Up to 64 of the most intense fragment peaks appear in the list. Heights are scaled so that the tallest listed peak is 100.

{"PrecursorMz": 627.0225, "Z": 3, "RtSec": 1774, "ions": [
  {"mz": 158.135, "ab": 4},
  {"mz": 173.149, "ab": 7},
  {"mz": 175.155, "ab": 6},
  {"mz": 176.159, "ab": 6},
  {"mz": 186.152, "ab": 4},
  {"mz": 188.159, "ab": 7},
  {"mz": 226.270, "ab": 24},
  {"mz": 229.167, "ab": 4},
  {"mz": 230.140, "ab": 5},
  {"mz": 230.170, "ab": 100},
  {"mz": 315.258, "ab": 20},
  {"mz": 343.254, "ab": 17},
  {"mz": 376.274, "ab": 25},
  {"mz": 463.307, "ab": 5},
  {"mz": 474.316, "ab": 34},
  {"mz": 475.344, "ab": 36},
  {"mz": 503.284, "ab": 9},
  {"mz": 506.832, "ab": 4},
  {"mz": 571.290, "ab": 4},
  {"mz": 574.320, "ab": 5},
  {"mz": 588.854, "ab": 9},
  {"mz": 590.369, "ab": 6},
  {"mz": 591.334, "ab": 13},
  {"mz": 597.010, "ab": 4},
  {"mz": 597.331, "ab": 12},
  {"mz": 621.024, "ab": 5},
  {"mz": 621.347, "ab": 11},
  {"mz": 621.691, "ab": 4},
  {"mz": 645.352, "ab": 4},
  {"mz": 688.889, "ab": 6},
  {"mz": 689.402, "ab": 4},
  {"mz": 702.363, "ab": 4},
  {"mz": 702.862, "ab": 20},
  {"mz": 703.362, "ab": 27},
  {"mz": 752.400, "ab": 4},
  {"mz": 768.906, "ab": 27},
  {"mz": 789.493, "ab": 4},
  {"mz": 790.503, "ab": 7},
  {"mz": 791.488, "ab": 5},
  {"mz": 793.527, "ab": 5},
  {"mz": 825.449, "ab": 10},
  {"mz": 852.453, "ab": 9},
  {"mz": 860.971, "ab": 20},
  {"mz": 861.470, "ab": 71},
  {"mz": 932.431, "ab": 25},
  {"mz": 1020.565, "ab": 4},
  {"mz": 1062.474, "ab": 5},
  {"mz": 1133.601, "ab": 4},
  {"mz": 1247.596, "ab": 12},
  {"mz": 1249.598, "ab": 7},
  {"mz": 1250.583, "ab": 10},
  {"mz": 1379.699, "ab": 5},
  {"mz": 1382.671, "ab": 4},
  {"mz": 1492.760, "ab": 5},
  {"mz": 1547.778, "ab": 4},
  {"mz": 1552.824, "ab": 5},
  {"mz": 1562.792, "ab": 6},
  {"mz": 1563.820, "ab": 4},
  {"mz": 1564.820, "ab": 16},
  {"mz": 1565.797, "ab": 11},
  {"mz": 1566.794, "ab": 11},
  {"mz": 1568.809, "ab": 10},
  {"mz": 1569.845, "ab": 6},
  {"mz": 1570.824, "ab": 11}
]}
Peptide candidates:
1. (tmt)-IC(cam)AENDK(tmt)DVK(tmt) | 99%
Molecular formula: C72[13C]12H142N17[15N]3O25S
Theoretical neutral mass: 1878.0489 Da
Bond coverage: 8 of 9
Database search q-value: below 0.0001
Neutral mass: 1878.046 Da
Stretches of unproven order: N5-D6
Peak assignments: {"y1": 376.274, "y2": 475.344, "y3": 590.369, "y4++": 474.316, "y6++": 588.854, "y8++": 688.889, "y9++": 768.906, "b1": 343.254, "b2": 503.284, "b3": 574.320, "b4": 703.362, "b6": 932.431, "b7++": 645.352, "b8++": 702.862, "b9++": 752.400, "a1": 315.258, "precursor-H2O+++": 621.024, "precursor-NH3+++": 621.347, "internal NDK(tmt)D": 702.363, "cleaved tag": 230.170}

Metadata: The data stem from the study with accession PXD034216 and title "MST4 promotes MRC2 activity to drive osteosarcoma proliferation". Biological source: Homo sapiens. Conditions of this sample: strain: SaOS-2; material: osteosarcoma cells; tmt mix: MST4 overexpression and empty vector control, three replicates each. Protease for the digest: trypsin. Instrument: Orbitrap Fusion (fragmentation by HCD).